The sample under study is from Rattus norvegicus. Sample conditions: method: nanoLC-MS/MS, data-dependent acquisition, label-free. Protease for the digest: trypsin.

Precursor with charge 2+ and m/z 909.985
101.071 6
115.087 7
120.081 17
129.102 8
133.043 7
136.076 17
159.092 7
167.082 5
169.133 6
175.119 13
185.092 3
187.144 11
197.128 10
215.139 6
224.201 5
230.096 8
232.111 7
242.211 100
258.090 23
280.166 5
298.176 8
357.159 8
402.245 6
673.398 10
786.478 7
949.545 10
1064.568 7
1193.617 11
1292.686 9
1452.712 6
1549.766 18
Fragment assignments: y1 +R = 175.12, y3 +LN = 402.25, y6 +SAI = 673.40, y7 +L = 786.48, y8 +Y = 949.55, y9 +D = 1064.57, y10 +E = 1193.62, y11 +V = 1292.69, y12 +C[+57.0215] = 1452.71, y13 +P = 1549.77, PC[+57.0215]V internal = 357.16, C(cam) immonium = 133.04, Y immonium = 136.08
Rank 1: RLPC[+57.0215]VEDYLSAILNR
Confidence in the match: 0.99
Chemical formula: C79H131N23O24S
Bonds covered: 10 of 14
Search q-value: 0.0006
Observed mass: 1817.955 Da
Peptide ends: one end was not made by the enzyme
Order taken from the database: R1-L2, S10-I12, L13-N14